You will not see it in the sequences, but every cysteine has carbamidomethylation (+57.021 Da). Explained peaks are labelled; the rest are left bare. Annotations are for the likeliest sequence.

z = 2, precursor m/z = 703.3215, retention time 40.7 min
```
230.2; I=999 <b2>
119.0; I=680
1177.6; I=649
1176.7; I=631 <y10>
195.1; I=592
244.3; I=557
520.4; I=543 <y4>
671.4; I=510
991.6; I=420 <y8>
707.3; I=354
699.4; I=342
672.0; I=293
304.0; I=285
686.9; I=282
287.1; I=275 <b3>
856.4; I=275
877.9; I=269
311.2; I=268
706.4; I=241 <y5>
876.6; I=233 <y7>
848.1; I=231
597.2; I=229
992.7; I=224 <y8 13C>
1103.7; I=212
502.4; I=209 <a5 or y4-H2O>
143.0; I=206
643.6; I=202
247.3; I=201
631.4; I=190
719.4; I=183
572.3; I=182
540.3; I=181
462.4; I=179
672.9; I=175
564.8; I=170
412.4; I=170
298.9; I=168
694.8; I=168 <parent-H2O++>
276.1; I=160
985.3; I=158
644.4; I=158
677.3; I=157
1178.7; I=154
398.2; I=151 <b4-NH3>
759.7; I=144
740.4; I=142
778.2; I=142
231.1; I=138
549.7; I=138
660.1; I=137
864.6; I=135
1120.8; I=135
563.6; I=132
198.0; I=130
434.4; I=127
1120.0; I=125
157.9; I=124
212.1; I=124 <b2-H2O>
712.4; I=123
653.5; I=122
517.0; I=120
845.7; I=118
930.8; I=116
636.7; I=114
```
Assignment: TQGQDGLWSEER
Conf.: 0.99
Modifications: none
Elemental formula: C58H88N18O23
Matched intensity: 27%
Backbone bonds with an ion: 6 of 11
From protein: Squalene--hopene cyclase (shc, A0A1S1NYH7)
Position in protein: 612-623
Taxon: Methylorubrum extorquens

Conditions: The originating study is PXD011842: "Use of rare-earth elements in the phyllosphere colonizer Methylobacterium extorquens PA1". The specimen is from Methylorubrum extorquens PA1. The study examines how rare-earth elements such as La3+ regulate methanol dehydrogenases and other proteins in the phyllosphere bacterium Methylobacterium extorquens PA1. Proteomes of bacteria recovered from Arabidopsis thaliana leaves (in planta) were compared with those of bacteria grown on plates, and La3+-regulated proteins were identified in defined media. Conditions of this sample: strain: PA1; material: bacterial cells. Digestion protease: trypsin. For these measurements the instrument was Orbitrap Fusion and fragmentation was done by HCD. Fragments were measured at unit resolution, so match them within 0.5 m/z.